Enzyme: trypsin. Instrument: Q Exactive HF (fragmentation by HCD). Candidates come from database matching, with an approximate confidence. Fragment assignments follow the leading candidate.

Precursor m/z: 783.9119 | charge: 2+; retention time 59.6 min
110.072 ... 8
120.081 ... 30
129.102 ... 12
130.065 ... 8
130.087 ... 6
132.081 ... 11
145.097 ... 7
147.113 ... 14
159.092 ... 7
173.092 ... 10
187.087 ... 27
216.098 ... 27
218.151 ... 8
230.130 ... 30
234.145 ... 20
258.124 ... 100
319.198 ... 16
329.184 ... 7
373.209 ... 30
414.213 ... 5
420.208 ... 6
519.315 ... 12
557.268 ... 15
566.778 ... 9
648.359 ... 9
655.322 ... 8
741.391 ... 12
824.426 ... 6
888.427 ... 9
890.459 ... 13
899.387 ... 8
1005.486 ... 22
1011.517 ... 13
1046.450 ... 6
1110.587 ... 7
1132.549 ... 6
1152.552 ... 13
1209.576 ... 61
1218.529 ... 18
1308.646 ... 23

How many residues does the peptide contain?
Residue count: 13.

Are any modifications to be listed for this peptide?
Negative.

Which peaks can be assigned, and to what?
- y1 +K, 147.113
- y3 +PE, 373.209
- y8, 1011.517
- y9 +V, 1110.587
- b2 +TN, 216.098
- b3 +I, 329.184
- y1-H2O, 129.102
- y1-NH3, 130.087
- imm. F, 120.081

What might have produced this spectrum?
TNIQVFQTYVPEK
Estimated confidence: 0.99
Looks chimeric with: AWVGFDNQESITAK [z=2] - y2 218.151, b2 258.124, y3 319.198, b4 414.213, y5 519.315, y6 648.359, y8 890.459, y9 1005.486, y10 1152.552, y11 1209.576, y12 1308.646